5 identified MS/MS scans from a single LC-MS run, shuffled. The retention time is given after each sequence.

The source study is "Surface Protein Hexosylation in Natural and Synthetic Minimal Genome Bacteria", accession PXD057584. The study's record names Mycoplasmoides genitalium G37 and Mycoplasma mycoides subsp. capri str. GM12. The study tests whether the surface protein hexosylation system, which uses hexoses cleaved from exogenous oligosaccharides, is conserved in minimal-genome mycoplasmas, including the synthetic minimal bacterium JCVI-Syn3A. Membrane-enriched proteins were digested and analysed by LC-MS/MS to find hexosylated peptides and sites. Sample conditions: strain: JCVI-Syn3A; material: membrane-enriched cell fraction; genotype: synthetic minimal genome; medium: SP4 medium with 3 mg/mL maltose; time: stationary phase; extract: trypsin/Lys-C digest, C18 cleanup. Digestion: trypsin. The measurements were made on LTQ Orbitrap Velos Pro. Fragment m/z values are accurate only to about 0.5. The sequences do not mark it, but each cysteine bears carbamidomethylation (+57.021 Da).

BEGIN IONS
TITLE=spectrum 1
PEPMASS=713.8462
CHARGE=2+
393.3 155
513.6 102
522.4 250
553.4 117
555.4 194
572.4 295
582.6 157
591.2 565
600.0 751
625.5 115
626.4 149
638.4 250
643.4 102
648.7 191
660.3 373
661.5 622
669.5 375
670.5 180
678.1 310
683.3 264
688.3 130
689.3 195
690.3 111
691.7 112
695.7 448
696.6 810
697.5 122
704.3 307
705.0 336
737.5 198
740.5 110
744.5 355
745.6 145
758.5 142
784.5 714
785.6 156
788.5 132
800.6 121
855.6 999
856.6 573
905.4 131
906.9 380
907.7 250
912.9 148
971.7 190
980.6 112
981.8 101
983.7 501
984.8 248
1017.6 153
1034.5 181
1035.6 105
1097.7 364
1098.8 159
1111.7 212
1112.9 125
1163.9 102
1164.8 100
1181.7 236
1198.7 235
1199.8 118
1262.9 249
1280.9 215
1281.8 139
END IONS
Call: LDTNQADFEFVK
Conf.: firm, 99%
Lower-ranked matches: none found
Annotation: y3 (393.3), y4 (522.4), y5 (669.5), y6 (784.5), y7 (855.6), y8 (983.7), y9 (1097.7), y10 (1198.7), y10²⁺ (600.0), b5 (572.4), b6 (643.4), b7 (758.5), b8 (905.4), b9 (1034.5), b5-NH3 (555.4), b6-NH3 (626.4), b7-H2O (740.5), b9-NH3 (1017.6), b10 or y10-NH3 (1181.7), precursor-H2O²⁺ (705.0), y5+i (670.5), y6+i (785.6), y7+i (856.6), y8+i (984.8), b9+i (1035.6), y9+i (1098.8), y10+i (1199.8)
tR = 36.3 min

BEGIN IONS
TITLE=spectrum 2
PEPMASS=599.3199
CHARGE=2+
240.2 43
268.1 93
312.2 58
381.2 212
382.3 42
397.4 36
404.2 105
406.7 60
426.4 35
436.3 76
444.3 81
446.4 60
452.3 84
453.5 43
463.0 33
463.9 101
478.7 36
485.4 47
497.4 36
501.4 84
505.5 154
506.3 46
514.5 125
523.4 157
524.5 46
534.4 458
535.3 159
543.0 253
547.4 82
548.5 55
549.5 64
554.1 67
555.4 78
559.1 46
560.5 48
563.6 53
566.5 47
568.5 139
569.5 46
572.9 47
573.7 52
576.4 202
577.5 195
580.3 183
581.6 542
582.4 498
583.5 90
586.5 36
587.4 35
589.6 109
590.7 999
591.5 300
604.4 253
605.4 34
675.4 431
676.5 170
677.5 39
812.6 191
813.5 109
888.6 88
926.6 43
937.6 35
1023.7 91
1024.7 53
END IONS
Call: LGTNHAGTTAVR
Conf.: firm, 99%
Lower-ranked matches: none found
Annotation: y4 (446.4), y5 (547.4), y6 (604.4), y7 (675.4), y8 (812.6), y9 (926.6), y9²⁺ (463.9), y10²⁺ (514.5), y11²⁺ (543.0), b5 (523.4), b11 (1023.7), y6-H2O (586.5), b6-H2O (576.4), y10-H2O²⁺ or b5-H2O (505.5), precursor-H2O²⁺ (590.7), b5+i (524.5), y6+i (605.4), y7+i (676.5), y8+i (813.5), b11+i (1024.7)
tR = 23.0 min

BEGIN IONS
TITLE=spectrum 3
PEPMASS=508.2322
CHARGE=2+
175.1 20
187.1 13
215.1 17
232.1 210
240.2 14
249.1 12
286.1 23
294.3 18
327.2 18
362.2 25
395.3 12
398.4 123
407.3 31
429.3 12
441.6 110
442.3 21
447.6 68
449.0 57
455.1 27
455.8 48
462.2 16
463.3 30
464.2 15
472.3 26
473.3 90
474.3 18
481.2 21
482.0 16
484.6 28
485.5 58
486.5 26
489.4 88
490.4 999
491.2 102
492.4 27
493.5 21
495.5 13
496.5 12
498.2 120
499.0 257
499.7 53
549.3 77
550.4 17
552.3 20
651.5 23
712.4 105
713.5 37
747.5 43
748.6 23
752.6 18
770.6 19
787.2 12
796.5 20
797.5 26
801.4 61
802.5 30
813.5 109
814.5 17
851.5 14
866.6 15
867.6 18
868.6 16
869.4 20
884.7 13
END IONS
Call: DSTYSDTVK
Conf.: firm, 99%
Lower-ranked matches: none found
Annotation: y4²⁺ (232.1), y5 (549.3), y6 (712.4), y7 (813.5), y7²⁺ (407.3), y7-NH3 (796.5), y7-H2O²⁺ (398.4), b3-H2O (286.1), a2 (175.1), precursor-H2O²⁺ (499.0), y5+i (550.4), y6+i (713.5), y7+i (814.5)
tR = 22.3 min

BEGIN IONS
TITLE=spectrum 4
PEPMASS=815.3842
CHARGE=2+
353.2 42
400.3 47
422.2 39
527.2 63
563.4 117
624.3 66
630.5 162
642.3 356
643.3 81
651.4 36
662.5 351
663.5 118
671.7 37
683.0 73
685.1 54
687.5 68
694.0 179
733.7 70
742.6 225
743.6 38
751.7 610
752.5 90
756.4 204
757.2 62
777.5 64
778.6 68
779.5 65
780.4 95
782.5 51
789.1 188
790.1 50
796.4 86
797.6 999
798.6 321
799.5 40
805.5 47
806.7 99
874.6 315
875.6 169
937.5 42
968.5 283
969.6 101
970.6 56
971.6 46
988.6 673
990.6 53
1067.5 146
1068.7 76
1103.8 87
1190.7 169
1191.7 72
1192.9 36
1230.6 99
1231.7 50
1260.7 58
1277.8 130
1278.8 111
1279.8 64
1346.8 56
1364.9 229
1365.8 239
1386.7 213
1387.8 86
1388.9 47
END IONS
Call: GAHSSSDNPDVYRPK
Conf.: firm, 99%
Lower-ranked matches: none found
Annotation: y3 (400.3), y4 (563.4), y5 (662.5), y6 (777.5), y7 (874.6), y8 (988.6), y9 (1103.8), y10 (1190.7), y11 (1277.8), y12 (1364.9), y12²⁺ (683.0), y13²⁺ (751.7), b4 (353.2), b6 (527.2), b7 (642.3), b8 (756.4), b10 (968.5), b11 (1067.5), b12 (1230.6), b13 (1386.7), b13²⁺ (694.0), y11-NH3 (1260.7), y11-H2O²⁺ (630.5), y12-H2O (1346.8), b5-H2O (422.2), b7-H2O (624.3), b14²⁺ or y13-H2O²⁺ (742.6), precursor-H2O²⁺ (806.7), b7+i (643.3), y5+i (663.5), b8+i (757.2), y7+i (875.6), b10+i (969.6), b11+i (1068.7), y10+i (1191.7), b12+i (1231.7), y11+i (1278.8), y12+i (1365.8), b13+i (1387.8)
tR = 26.2 min

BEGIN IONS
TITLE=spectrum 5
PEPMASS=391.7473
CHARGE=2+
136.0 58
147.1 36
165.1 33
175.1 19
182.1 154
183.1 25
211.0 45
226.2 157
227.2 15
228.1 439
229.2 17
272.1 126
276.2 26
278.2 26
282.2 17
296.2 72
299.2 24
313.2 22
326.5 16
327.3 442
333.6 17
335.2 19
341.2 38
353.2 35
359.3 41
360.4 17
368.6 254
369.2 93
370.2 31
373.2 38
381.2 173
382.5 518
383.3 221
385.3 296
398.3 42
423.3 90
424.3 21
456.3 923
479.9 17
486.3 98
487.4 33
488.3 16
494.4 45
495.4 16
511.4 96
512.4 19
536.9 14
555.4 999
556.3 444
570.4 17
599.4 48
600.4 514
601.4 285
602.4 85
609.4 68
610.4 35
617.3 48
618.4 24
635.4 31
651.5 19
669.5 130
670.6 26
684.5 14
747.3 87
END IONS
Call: INVALPR
Conf.: firm, 99%
Lower-ranked matches: none found
Annotation: y1 (175.1), y2 (272.1), y3 (385.3), y4 (456.3), y5 (555.4), y6 (669.5), b2 (228.1), b3 (327.3), b4 (398.3), b5 (511.4), b4-NH3 (381.2), a3 (299.2), precursor-H2O²⁺ (382.5), b5+i (512.4), y5+i (556.3), y6+i (670.6)
tR = 33.3 min